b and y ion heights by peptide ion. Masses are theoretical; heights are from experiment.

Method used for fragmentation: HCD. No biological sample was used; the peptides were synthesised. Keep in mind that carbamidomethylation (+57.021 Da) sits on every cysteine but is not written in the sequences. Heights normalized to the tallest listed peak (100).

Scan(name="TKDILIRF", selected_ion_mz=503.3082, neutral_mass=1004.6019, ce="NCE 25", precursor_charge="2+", mz=[166.086, 230.150, 322.187, 345.177, 420.769, 435.271, 452.784, 458.261, 548.355, 571.345, 661.440, 684.429, 776.466], intensity=[16, 27, 5, 12, 7, 9, 14, 7, 19, 4, 20, 2, 100], annotation=["y1+", "b2+", "y2+", "b3+", "b7++", "y3+", "y7++", "b4+", "y4+", "b5+", "y5+", "b6+", "y6+"])

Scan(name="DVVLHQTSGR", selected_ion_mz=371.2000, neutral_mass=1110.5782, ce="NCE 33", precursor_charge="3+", mz=[175.119, 215.103, 232.140, 319.172, 343.172, 399.714, 420.220, 440.730, 449.249, 548.279, 685.338, 798.422], intensity=[7, 14, 4, 11, 100, 18, 44, 1, 7, 79, 30, 3], annotation=["y1+", "b2+", "y2+", "y3+", "y6++", "y7++", "y4+", "b8++", "y8++", "y5+", "y6+", "y7+"])

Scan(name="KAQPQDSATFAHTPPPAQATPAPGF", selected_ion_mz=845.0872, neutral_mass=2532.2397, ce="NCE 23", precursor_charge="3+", mz=[320.160, 328.198, 391.198, 488.250, 589.298, 668.336, 692.336, 873.434, 937.463, 972.982, 1023.506, 1107.551, 1383.665], intensity=[100, 2, 2, 31, 4, 2, 3, 4, 5, 9, 46, 58, 3], annotation=["y3+", "b3+", "y4+", "y5+", "y6+", "b6+", "b13++", "b17++", "b18++", "b19++", "b20++", "b22++", "b13+"])

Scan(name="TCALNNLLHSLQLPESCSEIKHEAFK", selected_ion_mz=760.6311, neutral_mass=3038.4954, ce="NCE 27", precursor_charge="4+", mz=[147.113, 262.086, 294.181, 333.123, 365.218, 436.753, 446.207, 494.261, 521.249, 544.790, 562.779, 619.322, 631.320, 668.322, 674.293, 683.351, 714.021, 732.843, 739.893, 751.716, 759.415, 781.369, 789.411, 827.425, 837.911, 865.439, 872.499, 892.435, 900.461, 901.941, 903.134, 926.813, 958.483, 980.156, 1001.999, 1070.528, 1084.509, 1088.573, 1124.552, 1127.070, 1183.612, 1248.604, 1335.636, 1365.694, 1478.778, 1561.732], intensity=[13, 61, 10, 36, 7, 4, 7, 3, 10, 2, 5, 4, 14, 12, 3, 20, 10, 5, 7, 2, 7, 82, 5, 17, 17, 41, 4, 5, 5, 17, 42, 100, 12, 6, 22, 20, 3, 6, 3, 3, 2, 3, 4, 2, 3, 6], annotation=["y1+", "b2+", "y2+", "b3+", "y3+", "y7++", "b4+", "y4+", "y13+++", "y9++", "b10++", "b11++", "y5+", "y11++", "b6+", "b12++", "y18+++", "y12++", "b13++", "y19+++", "y6+", "y13++", "y20+++", "y21+++", "y14++", "y22+++", "y7+", "b23+++", "b8+", "y15++", "y23+++", "y24+++", "y16++", "y25+++", "y17++", "y18++", "b19++", "y9+", "b10+", "y19++", "y20++", "y10+", "y11+", "b12+", "b13+", "y13+"])

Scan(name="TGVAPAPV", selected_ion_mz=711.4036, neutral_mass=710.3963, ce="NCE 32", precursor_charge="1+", mz=[159.076, 215.139, 258.145, 286.176, 329.182, 383.229, 426.235, 454.266, 497.272, 594.325], intensity=[2, 100, 22, 8, 13, 28, 11, 7, 10, 1], annotation=["b2+", "y2+", "b3+", "y3+", "b4+", "y4+", "b5+", "y5+", "b6+", "b7+"])

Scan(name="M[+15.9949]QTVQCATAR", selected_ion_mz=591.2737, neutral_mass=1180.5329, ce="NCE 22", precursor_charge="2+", mz=[276.101, 347.204, 377.149, 476.217, 578.271, 706.330, 805.398, 906.446], intensity=[71, 14, 29, 29, 43, 86, 57, 100], annotation=["b2+", "y3+", "b3+", "b4+", "y5+", "y6+", "y7+", "y8+"])

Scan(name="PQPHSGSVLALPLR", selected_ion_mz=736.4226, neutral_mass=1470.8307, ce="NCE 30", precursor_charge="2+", mz=[175.119, 226.119, 385.256, 460.230, 498.340, 547.262, 569.377, 575.341, 623.867, 682.461, 781.529, 925.583, 974.505, 1012.615, 1087.589, 1149.674, 1246.727], intensity=[5, 31, 8, 3, 4, 3, 3, 22, 100, 5, 3, 14, 3, 38, 4, 7, 49], annotation=["y1+", "b2+", "y3+", "b4+", "y4+", "b5+", "y5+", "y11++", "y12++", "y6+", "y7+", "y9+", "b10+", "y10+", "b11+", "y11+", "y12+"])

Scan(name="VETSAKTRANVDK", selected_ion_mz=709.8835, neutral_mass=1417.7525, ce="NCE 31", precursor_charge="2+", mz=[147.113, 229.118, 262.140, 330.166, 529.783, 545.304, 579.317, 595.828, 636.831, 660.349, 803.437, 931.532, 1002.569, 1157.627, 1190.649, 1272.654], intensity=[10, 32, 30, 12, 11, 14, 11, 84, 100, 39, 25, 16, 13, 16, 21, 16], annotation=["y1+", "b2+", "y2+", "b3+", "b10++", "y10++", "b11++", "y11++", "b12++", "y12++", "y7+", "y8+", "y9+", "b11+", "y11+", "b12+"])